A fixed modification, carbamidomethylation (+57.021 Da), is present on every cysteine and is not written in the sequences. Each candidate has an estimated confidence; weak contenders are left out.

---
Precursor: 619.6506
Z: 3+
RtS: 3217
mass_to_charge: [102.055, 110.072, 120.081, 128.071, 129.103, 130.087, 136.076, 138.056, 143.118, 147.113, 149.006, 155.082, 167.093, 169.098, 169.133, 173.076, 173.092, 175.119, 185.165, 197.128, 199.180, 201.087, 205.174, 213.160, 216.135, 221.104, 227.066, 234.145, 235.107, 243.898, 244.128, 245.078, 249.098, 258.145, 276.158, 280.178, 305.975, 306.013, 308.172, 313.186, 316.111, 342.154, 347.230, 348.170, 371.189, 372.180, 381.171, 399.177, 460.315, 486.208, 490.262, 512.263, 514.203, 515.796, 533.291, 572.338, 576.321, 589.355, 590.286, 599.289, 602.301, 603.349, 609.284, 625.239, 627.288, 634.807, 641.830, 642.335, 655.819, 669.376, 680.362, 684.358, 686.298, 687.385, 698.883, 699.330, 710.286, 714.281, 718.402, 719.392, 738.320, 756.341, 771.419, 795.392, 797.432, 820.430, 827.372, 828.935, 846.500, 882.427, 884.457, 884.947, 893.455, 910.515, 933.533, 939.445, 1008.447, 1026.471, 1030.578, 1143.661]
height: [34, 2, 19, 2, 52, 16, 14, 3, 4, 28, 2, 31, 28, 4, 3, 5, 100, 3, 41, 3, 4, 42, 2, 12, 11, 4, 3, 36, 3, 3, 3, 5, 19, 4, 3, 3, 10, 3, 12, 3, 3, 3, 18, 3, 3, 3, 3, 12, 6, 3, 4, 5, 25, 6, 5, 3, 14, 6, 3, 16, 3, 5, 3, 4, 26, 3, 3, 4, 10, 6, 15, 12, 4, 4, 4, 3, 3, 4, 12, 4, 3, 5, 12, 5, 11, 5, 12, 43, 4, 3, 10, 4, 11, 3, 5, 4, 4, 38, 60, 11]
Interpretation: not identified

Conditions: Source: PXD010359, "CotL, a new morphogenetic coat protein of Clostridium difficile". organism=Clostridioides difficile 630. Sample conditions: strain: 630; material: spores; extract: total spore proteins, urea 8 M. enzyme=trypsin. The mass spectrometer used was Q Exactive HF, with HCD as the fragmentation method.